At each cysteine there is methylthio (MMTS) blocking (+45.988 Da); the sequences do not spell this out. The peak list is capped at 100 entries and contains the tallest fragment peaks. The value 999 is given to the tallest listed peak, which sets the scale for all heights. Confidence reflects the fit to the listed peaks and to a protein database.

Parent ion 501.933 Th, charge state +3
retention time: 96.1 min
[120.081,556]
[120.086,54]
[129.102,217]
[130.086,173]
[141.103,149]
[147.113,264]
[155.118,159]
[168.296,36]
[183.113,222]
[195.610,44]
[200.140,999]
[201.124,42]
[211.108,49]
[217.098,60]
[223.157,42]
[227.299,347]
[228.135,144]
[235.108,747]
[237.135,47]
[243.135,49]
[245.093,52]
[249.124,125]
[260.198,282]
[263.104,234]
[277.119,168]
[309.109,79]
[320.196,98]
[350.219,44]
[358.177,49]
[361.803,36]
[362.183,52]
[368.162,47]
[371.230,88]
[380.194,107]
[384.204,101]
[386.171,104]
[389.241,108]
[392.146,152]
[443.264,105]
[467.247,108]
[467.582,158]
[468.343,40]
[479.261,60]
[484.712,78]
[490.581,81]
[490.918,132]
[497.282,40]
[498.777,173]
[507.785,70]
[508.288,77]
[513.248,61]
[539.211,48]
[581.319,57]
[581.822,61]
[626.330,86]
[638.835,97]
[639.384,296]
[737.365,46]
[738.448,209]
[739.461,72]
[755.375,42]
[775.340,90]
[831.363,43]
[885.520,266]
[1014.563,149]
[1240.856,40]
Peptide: NLDFEFVHIELK (prob. 99%)
Modifications: none
Chemical formula: C71H106N16O20
Theoretical neutral mass: 1502.7769 Da
Bonds covered: 9 of 11
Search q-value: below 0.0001
Neutral mass: 1502.777 Da
Residues whose order the peaks leave open: N1-L2, H8-I9
Fragment ions: 147.113 [y1], 260.198 [y2], 389.241 [y3], 639.384 [y5], 320.196 [y5++], 738.448 [y6], 885.520 [y7], 443.264 [y7++], 1014.563 [y8], 507.785 [y8++], 581.319 [y9++], 638.835 [y10++], 228.135 [b2], 129.102 [y1-H2O], 130.086 [y1-NH3], 371.230 [y3-H2O], 498.777 [y8-H2O++], 211.108 [b2-NH3], 200.140 [a2], 235.108 [int(DF-CO)], 237.135 [int(VH)], 243.135 [int(IE)], 249.124 [int(FE-CO)], 263.104 [int(DF)], 277.119 [int(FE)], 350.219 [int(VHI)], 362.183 [int(HIE-H2O)], 380.194 [int(HIE)], 384.204 [int(FVH)], 392.146 [int(DFE)], 479.261 [int(VHIE)], 513.248 [int(EFVH)], 539.211 [int(DFEF)], 120.081 [imm. F], 508.288 [y8++ M+1], 581.822 [y9++ M+1]

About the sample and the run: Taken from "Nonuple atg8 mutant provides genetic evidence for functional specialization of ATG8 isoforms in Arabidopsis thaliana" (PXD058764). Biological source: Arabidopsis thaliana. The digest was prepared with trypsin. Data were collected with HCD fragmentation on Orbitrap Exploris 480.